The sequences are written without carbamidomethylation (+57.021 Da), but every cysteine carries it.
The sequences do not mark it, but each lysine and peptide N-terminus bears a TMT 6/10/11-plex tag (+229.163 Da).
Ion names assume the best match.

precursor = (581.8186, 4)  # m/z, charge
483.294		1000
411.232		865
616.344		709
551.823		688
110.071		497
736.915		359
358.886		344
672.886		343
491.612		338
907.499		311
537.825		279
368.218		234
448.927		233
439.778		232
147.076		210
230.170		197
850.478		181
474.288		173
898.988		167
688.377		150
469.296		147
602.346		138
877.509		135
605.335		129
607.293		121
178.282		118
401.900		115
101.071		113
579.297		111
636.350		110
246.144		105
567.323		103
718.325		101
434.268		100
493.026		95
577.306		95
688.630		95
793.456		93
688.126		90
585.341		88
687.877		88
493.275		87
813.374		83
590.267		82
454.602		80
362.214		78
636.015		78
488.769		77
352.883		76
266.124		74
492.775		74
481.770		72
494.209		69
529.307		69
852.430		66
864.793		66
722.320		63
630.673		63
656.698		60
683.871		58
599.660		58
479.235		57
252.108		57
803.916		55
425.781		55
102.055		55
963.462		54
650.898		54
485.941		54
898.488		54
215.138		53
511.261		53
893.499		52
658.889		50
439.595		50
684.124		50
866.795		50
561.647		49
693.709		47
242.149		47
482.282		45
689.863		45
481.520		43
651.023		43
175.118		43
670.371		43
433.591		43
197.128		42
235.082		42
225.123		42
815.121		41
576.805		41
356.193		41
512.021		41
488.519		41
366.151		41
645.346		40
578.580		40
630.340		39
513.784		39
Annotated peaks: {"101.071": "Imm-Q", "102.055": "Imm-E", "110.071": "Imm-H", "147.076": "y1+", "230.170": "cleaved tag", "242.149": "LQ internal", "246.144": "y2+", "252.108": "NH internal", "266.124": "HQ internal", "356.193": "y3-H2O+", "366.151": "NNH internal", "368.218": "b6+++", "411.232": "b7+++", "439.778": "b4++", "448.927": "b8+++", "474.288": "b5-H2O++", "479.235": "LNNH internal", "483.294": "b5++", "491.612": "b9+++", "494.209": "NNHQ internal", "511.261": "y4+", "529.307": "b10+++", "551.823": "b6++", "567.323": "b11+++", "605.335": "b12+++", "616.344": "b7++", "651.023": "b13+++", "672.886": "b8++", "693.709": "b14+++", "722.320": "y6-NH3+", "736.915": "b9++", "793.456": "b10++", "850.478": "b11++", "852.430": "y7+", "898.488": "b12-H2O++", "898.988": "b12-NH3++", "907.499": "b12++", "963.462": "y8-NH3+"}
Call: SGFKSHELQLNNHQVQ
Posterior probability: 99%
Mods: only the fixed ones; Elemental formula: C96[13C]8H164N28[15N]2O30; Calculated monoisotopic mass: 2323.2439 Da; Error: +0.6 ppm; Bonds covered: 12 of 15; Order not fixed by the main ion series: S1-K4

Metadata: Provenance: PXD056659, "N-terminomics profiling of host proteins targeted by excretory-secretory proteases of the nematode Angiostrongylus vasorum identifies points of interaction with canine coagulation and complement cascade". Species in the dataset: Canis lupus familiaris and Angiostrongylus vasorum. Sample details: material: serum; health: healthy; tmt channels: Angiostrongylus vasorum ESP-treated and PBS control, 5 dogs each; extract: post-polymer N-terminal peptides (TAILS). The protease used was trypsin. Instrument: Orbitrap Fusion Lumos (fragmentation by HCD).